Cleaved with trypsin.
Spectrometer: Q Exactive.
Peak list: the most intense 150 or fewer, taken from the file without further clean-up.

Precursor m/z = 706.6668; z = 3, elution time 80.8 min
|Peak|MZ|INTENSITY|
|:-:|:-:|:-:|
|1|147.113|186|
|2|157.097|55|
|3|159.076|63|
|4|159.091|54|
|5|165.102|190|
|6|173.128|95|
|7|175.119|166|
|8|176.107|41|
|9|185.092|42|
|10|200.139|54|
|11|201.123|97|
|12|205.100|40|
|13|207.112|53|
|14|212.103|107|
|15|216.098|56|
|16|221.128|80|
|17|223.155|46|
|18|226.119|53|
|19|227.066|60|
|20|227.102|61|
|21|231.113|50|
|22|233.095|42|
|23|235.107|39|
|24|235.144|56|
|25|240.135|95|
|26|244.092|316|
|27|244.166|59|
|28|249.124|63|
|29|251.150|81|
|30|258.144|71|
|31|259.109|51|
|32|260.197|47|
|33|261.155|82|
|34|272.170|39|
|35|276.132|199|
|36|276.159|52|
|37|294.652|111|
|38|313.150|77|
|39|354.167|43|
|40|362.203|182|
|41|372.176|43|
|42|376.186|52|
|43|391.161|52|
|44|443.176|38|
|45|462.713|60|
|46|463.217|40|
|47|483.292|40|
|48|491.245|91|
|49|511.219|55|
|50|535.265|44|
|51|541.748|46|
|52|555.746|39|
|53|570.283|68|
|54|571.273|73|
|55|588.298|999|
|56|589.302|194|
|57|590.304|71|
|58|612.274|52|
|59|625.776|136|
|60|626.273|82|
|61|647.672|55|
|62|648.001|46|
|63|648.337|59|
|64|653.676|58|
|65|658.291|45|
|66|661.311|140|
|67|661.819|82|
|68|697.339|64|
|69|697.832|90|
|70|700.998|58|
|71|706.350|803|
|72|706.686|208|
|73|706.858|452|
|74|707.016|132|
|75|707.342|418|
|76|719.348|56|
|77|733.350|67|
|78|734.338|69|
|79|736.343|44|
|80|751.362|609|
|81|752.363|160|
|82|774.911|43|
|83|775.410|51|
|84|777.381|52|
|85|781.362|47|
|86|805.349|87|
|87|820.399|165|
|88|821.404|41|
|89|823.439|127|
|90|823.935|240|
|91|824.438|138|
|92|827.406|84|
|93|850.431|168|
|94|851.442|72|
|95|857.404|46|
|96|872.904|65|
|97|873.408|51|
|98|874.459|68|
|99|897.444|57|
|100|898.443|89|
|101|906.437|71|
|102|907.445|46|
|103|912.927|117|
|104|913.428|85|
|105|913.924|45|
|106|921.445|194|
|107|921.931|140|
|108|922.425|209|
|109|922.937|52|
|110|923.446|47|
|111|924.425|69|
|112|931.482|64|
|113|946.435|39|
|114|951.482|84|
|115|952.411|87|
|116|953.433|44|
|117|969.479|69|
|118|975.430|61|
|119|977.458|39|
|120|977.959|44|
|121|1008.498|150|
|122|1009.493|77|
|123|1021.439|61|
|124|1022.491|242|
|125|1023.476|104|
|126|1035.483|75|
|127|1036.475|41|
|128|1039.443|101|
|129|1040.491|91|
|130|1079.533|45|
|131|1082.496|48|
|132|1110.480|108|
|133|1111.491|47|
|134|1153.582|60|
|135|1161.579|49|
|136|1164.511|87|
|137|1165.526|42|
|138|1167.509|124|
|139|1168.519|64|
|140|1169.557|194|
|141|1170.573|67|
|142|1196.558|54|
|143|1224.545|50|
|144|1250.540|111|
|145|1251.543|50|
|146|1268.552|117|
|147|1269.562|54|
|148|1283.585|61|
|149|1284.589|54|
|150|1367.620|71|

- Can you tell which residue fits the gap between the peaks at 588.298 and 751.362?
  Measured gap 163.064 versus residue mass 163.063: a match to tyrosine (Y).

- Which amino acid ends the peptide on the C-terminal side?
  It is lysine (K).

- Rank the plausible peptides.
  FQEDREFSAGTVYPETNK (99%)

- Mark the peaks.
  - 147.11: y(1)
- 159.08: internal SA
- 173.13: internal TV-28
- 201.12: internal TV
- 207.11: internal FS-28
- 216.10: internal TN
- 227.10: internal PE
- 235.11: internal FS
- 240.14: internal GTV-18
- 258.14: internal GTV
- 259.11: b(2)-17
- 261.16: y(2)
- 276.13: b(2)
- 294.65: y(5)^2
- 362.20: y(3)
- 376.19: y(6)^2
- 491.25: y(4)
- 511.22: b(8)-18^2
- 555.75: b(9)^2
- 570.28: y(5)-18
- 571.27: y(5)-17
- 588.30: y(5)
- 589.30: y(5) M+1
- 590.30: y(5) M+2
- 625.78: b(11)-18^2
- 626.27: b(11)-18^2 M+1
- 658.29: b(5)-18
- 701.00: precursor-17^3
- 733.35: y(6)-18
- 734.34: y(6)-17
- 751.36: y(6)
- 752.36: y(6) M+1
- 805.35: b(6)
- 850.43: y(7)
- 851.44: y(7) M+1
- 857.40: y(15)^2
- 912.93: y(16)-18^2
- 913.43: y(16)-18^2 M+1
- 913.92: y(16)-18^2 M+2
- 921.93: y(16)^2
- 922.43: y(16)^2 M+1
- 924.43: a(7)
- 951.48: y(8)
- 952.41: b(7)
- 1008.50: y(9)
- 1009.49: y(9) M+1
- 1021.44: b(8)-18
- 1039.44: b(8)
- 1079.53: y(10)
- 1110.48: b(9)
- 1111.49: b(9) M+1
- 1167.51: b(10)
- 1168.52: b(10) M+1
- 1250.54: b(11)-18
- 1251.54: b(11)-18 M+1
- 1268.55: b(11)
- 1269.56: b(11) M+1
- 1367.62: b(12)

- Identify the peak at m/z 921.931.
  The identity of the m/z 921.931 peak is y(16)^2: the last 16 residues (EDREFSAGTVYPETNK), charge 2+.

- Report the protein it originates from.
  NEDD4-binding protein 1 (N4BP1, O75113, Homo sapiens), residues 391 to 408.